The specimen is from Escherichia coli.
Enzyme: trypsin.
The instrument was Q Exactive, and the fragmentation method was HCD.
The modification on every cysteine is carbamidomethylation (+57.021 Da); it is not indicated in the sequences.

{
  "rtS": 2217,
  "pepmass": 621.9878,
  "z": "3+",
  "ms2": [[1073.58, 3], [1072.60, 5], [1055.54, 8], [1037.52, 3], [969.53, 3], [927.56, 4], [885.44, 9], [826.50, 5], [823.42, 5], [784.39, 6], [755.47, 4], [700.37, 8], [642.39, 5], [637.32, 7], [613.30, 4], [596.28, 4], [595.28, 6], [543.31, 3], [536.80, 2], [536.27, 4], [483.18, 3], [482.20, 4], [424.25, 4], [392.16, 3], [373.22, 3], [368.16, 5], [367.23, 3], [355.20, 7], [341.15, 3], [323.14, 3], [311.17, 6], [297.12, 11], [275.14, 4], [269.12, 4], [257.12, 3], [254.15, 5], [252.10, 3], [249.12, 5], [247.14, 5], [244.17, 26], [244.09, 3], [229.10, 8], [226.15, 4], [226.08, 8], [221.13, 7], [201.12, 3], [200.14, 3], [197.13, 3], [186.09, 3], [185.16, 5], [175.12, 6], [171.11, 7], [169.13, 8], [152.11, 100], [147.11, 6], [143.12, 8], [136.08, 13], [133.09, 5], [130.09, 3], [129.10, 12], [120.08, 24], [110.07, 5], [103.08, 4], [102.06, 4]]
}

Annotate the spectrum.
a1 at 102.06, imm F at 120.08, y1-H2O at 129.10, y1-NH3 at 130.09, imm Y at 136.08, y1 at 147.11, b2-H2O at 226.08, y2-H2O at 226.15, b2 at 244.09, y2 at 244.17, internal NAA at 257.12, b3-H2O at 297.12, y3-H2O at 355.20, internal IK(+68.03)G at 367.23, b4-H2O at 368.16, internal NIK(+68.03) at 424.25, b5-H2O at 482.20, b5-NH3 at 483.18, y4 at 536.27, b6-H2O at 595.28, b6 at 613.30, y5 at 637.32, y6 at 784.39, y7 at 885.44, y9 at 1055.54

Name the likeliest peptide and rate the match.
ENAANIK(+68.03)GLTFTYEPK (prob. 0.99)

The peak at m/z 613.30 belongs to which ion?
That's b6 at m/z 613.30, in other words the first 6 residues (ENAANI), charge 1+.

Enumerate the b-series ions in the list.
b2 and b6.